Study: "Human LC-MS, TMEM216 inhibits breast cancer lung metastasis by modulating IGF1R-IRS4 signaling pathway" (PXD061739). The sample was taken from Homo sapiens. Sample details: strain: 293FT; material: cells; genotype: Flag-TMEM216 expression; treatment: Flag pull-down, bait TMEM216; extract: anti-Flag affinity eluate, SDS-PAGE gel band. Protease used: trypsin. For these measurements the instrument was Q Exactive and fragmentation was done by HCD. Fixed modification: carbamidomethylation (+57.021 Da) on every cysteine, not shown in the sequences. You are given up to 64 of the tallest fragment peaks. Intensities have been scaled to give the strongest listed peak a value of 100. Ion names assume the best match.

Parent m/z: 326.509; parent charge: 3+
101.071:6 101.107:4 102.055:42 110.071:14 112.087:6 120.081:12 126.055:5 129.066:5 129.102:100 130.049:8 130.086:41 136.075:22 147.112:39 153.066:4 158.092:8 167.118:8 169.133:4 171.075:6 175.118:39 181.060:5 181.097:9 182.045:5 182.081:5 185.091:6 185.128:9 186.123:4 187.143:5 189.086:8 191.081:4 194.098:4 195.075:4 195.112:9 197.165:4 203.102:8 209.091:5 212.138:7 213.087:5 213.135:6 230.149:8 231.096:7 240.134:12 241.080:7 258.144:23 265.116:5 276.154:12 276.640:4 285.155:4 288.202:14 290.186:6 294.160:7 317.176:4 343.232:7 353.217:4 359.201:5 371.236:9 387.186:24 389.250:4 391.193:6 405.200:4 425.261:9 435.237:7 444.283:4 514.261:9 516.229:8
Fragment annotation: [(147.112, "y1 +K"), (276.154, "y2 +E"), (405.200, "y3 +E"), (203.102, "y3 2+"), (230.149, "b2 +TK"), (343.232, "b3 +L"), (444.283, "b4 +T"), (129.102, "y1-H2O"), (130.086, "y1-NH3"), (258.144, "y2-H2O"), (387.186, "y3-H2O"), (194.098, "y3-H2O 2+"), (516.229, "y4-H2O"), (212.138, "b2-H2O"), (101.107, "imm K"), (102.055, "imm E")]
Leading candidate: TKLTEEEK (99%)
PTMs: none
Molecular formula: C41H72N10O17
Calculated mass: 976.5077 Da
Matched intensity: 48%
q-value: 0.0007
Protein match: Alpha-S2-casein (CSN1S2, P02663)
Residues: 166-173
Organism: Bos taurus
Neutral mass: 976.505 Da